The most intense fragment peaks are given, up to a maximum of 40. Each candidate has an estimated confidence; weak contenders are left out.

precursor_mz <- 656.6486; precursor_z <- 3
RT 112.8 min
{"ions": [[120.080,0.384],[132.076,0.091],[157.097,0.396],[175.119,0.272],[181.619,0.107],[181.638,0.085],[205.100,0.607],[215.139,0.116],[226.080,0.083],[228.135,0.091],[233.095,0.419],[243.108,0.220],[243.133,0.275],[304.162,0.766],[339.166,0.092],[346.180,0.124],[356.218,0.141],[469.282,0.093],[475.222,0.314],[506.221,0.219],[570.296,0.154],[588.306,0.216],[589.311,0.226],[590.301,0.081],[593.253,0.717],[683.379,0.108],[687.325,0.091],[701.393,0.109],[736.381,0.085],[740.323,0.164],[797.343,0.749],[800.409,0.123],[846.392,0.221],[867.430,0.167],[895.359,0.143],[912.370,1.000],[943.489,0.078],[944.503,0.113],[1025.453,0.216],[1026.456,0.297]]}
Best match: TMLELLNQLDGFSSDER
Estimated confidence: almost certain, 99%
Modifications: none; Elemental formula: C83H134N22O31S; Precursor error: -3.4 ppm; Share of listed intensity explained: 75%; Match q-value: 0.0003; Neutral mass: 1966.924 Da; Stretches of unproven order: T1-M2, N7-Q8, S14-D15
Annotated peaks: y1 at 175.119, y2 at 304.162, y4 at 506.221, y5 at 593.253, y6 at 740.323, y7 at 797.343, y8 at 912.370, y9 at 1025.453, b2 at 233.095, b3 at 346.180, b4 at 475.222, b5 at 588.306, b6 at 701.393, b8 at 943.489, b5-H2O at 570.296, b6-H2O at 683.379, a2 at 205.100, internal-LE-CO at 215.139, internal-LN at 228.135, internal-NQ at 243.108, internal-LE at 243.133, internal-LEL at 356.218, immonium F at 120.080

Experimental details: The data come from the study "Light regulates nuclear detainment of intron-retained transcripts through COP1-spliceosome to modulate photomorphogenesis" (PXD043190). The sample under study is from Arabidopsis thaliana. Conditions of this sample: genotype: DCS3 overexpression (HA tag); treatment: immunoprecipitation bait DCS3 (HA tag). Digestion was done with trypsin. Data were collected with HCD fragmentation on Orbitrap Fusion.